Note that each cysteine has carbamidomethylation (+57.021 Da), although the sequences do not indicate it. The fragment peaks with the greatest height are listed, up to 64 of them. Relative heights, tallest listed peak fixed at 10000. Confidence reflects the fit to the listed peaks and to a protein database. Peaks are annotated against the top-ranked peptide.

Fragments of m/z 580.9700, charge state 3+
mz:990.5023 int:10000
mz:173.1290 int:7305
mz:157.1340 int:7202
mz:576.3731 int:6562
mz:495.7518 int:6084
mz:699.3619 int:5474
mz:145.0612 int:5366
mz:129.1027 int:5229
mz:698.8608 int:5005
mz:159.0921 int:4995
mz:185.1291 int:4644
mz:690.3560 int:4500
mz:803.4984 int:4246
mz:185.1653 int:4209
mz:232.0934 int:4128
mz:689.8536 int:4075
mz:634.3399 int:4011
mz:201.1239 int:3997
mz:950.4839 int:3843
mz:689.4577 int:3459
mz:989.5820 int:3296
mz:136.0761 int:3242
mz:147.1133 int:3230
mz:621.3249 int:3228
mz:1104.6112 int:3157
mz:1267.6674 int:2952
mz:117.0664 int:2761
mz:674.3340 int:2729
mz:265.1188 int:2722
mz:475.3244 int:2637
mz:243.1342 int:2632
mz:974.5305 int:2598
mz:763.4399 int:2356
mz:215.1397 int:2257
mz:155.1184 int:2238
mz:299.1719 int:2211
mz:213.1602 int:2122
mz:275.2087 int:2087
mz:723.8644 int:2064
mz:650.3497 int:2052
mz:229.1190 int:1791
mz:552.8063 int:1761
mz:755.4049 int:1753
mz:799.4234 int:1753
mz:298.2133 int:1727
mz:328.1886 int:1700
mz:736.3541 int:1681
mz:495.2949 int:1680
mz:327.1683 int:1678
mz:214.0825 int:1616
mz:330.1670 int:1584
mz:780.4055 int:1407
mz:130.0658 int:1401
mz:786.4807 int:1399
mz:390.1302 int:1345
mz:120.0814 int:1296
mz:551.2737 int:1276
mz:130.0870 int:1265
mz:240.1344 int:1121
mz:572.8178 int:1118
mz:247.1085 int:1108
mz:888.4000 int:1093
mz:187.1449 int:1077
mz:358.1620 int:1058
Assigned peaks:
a2 117.0664
y1-H2O 129.1027
y1-NH3 130.0870
imm Y 136.0761
b2 145.0612
y1 147.1133
imm W 159.0921
int. SI-CO 173.1290
int. LT-CO 187.1449
int. SI 201.1239
b3-H2O 214.0825
int. LT 215.1397
b3 232.0934
int. IE 243.1342
y2 275.2087
b4-H2O 327.1683
int. SIE 330.1670
y4 475.3244
y8^2+ 495.2949
y9^2+ 552.8063
y5 576.3731
y10^2+ 634.3399
y6 689.4577
y11-H2O^2+ 689.8536
y11-H2O^2+ 13C 690.3560
y11^2+ 698.8608
y11^2+ 13C 699.3619
y12^2+ 755.4049
y7-NH3 786.4807
y7 803.4984
y8 989.5820
y9 1104.6112
y10 1267.6674
Top hit: SGSIEYDWNLTSLKK - almost certain, 99%
Formula: C78H121N19O26
Share of listed intensity explained: 58%
Species: Homo sapiens
Precursor neutral mass: 1739.888 Da
Residues the ladder does not order: S1-G2, S12-L13

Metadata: Species sampled: Homo sapiens. Fragmentation: HCD.